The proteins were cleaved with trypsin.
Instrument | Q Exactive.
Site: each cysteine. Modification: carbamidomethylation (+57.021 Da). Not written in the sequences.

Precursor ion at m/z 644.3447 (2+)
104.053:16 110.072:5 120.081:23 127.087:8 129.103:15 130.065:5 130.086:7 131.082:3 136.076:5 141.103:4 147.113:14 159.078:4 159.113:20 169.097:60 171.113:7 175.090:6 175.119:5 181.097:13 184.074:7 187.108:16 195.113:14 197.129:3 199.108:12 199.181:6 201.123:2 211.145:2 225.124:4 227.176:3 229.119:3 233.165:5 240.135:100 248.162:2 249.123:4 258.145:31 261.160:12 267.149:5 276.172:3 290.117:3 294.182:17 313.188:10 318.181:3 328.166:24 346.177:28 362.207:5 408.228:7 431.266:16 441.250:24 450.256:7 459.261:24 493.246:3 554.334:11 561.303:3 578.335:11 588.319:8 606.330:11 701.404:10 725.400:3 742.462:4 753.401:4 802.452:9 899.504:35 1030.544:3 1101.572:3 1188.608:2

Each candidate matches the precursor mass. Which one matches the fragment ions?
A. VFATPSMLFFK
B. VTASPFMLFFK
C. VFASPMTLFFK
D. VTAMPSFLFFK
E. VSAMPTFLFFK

E; VSAMPTFLFFK. How many b and y ions does each candidate match? 6 for A, 6 for B, 6 for C, 7 for D and 13 for E.

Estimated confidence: 99%
Peak assignments: {"b3-H2O": 240.14, "b2-H2O": 169.10, "y7": 899.50, "b3": 258.15, "PTF internal": 346.18, "y3": 441.25, "PTF-H2O internal": 328.17, "PTFL internal": 459.26, "Imm-F": 120.08, "a2": 159.11, "y2": 294.18, "Imm-M": 104.05, "b2": 187.11, "y1-H2O": 129.10, "y1": 147.11, "PT-H2O internal": 181.10, "PT internal": 199.11, "FL internal": 261.16, "PTFLF internal": 606.33, "y4": 554.33, "y5": 701.40, "y6": 802.45, "FLF internal": 408.23, "y1-NH3": 130.09, "PT-CO internal": 171.11, "y7^2": 450.26, "FL-CO internal": 233.17, "TFL internal": 362.21, "TF internal": 249.12, "SA internal": 159.08, "PTFLFF internal": 753.40, "y2-H2O": 276.17, "SA-CO internal": 131.08, "y8": 1030.54, "y9": 1101.57, "SAM internal": 290.12, "y10": 1188.61}